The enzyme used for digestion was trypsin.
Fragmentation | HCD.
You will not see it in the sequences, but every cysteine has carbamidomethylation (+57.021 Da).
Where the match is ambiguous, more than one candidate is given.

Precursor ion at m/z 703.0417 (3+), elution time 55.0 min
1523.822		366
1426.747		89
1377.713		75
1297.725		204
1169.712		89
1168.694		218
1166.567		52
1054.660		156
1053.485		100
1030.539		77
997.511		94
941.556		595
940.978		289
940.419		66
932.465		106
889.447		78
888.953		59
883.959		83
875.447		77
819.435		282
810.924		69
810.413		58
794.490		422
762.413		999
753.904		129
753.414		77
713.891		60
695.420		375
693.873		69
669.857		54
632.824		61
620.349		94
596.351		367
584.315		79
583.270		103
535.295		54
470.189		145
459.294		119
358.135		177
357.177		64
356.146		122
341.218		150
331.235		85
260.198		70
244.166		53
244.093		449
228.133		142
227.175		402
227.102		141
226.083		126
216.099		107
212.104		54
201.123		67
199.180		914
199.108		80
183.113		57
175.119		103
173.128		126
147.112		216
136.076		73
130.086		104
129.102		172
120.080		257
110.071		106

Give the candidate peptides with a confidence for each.
ILNENPEENLFVVHQAIK
Confidence: near certain, 99%

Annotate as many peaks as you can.
762.413	y13++
199.180	a2+
941.556	y8+
244.093	int(NE)
794.490	y7+
227.175	b2+
695.420	y6+
596.351	y5+
1523.822	y13+
940.978	y16++
819.435	y14++
120.080	imm F
1168.694	y10+
147.112	y1+
1297.725	y11+
358.135	int(NEN)
129.102	y1-H2O+
341.218	b3+
470.189	int(ENPE)
228.133	int(LN)
227.102	int(PE)
753.904	y13-NH3++
226.083	int(NE-H2O)
356.146	int(PEE)
459.294	y4+
216.099	int(NE-CO)
932.465	y16-NH3++
110.071	imm H
130.086	y1-NH3+
583.270	int(PEENL)
1053.485	b9+
997.511	y17++
331.235	y3+
883.959	y15++
199.108	int(PE-CO)
889.447	b15++ M+1
875.447	y15-NH3++
753.414	y13-H2O++
260.198	y2+
810.924	y14-NH3++
357.177	int(LNE)
713.891	y12++
888.953	b15++
212.104	int(NP)
1166.567	b10+

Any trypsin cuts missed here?
Zero.

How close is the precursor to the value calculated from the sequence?
Calculated m/z: 703.0443; error: -3.6 ppm.

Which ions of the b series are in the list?
b2, b3, b9, b10 and b15.

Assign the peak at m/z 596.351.
Ion y5+ is the peak at m/z 596.351: the last 5 residues (HQAIK), charge 1+.